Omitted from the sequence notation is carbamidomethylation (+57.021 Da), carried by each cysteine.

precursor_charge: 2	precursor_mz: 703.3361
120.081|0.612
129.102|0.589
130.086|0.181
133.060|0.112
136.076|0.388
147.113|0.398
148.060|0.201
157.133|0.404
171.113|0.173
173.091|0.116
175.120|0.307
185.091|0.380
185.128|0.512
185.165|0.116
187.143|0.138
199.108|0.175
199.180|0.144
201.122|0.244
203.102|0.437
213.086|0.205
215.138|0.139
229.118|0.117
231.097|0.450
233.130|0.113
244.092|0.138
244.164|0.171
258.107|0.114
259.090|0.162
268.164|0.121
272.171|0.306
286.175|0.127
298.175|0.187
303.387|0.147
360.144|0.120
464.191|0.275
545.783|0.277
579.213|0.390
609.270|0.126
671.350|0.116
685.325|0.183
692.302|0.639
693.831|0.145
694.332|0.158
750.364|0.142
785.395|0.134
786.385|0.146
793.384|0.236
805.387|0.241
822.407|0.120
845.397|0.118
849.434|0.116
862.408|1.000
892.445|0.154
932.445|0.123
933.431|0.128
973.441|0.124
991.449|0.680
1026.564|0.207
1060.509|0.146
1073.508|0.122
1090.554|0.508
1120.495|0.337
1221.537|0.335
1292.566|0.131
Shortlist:
- LATEEGLLDCER, 99%
PTMs: only the fixed ones; Molecular formula: C57H96N16O23S; Theoretical neutral mass: 1404.6555 Da; Share of listed intensity explained: 37%; Bond coverage: 10 of 11; Stretches of unproven order: C10-E11
Ion assignments:
120.081|0.612 = unknown
129.102|0.589 = unknown
130.086|0.181 = unknown
133.060|0.112 = unknown
136.076|0.388 = unknown
147.113|0.398 = unknown
148.060|0.201 = unknown
157.133|0.404 = a(2)
171.113|0.173 = unknown
173.091|0.116 = unknown
175.120|0.307 = y(1)
185.091|0.380 = unknown
185.128|0.512 = b(2)
185.165|0.116 = unknown
187.143|0.138 = unknown
199.108|0.175 = unknown
199.180|0.144 = unknown
201.122|0.244 = unknown
203.102|0.437 = unknown
213.086|0.205 = unknown
215.138|0.139 = unknown
229.118|0.117 = unknown
231.097|0.450 = unknown
233.130|0.113 = unknown
244.092|0.138 = unknown
244.164|0.171 = unknown
258.107|0.114 = unknown
259.090|0.162 = unknown
268.164|0.121 = b(3)-H2O
272.171|0.306 = unknown
286.175|0.127 = b(3)
298.175|0.187 = unknown
303.387|0.147 = unknown
360.144|0.120 = unknown
464.191|0.275 = y(3)
545.783|0.277 = unknown
579.213|0.390 = y(4)
609.270|0.126 = unknown
671.350|0.116 = unknown
685.325|0.183 = unknown
692.302|0.639 = y(5)
693.831|0.145 = unknown
694.332|0.158 = parent-H2O++
750.364|0.142 = unknown
785.395|0.134 = unknown
786.385|0.146 = unknown
793.384|0.236 = unknown
805.387|0.241 = y(6)
822.407|0.120 = unknown
845.397|0.118 = unknown
849.434|0.116 = unknown
862.408|1.000 = y(7)
892.445|0.154 = unknown
932.445|0.123 = unknown
933.431|0.128 = unknown
973.441|0.124 = y(8)-H2O
991.449|0.680 = y(8)
1026.564|0.207 = unknown
1060.509|0.146 = unknown
1073.508|0.122 = unknown
1090.554|0.508 = unknown
1120.495|0.337 = y(9)
1221.537|0.335 = y(10)
1292.566|0.131 = y(11)

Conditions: The protease here was trypsin. The fragments were produced by HCD.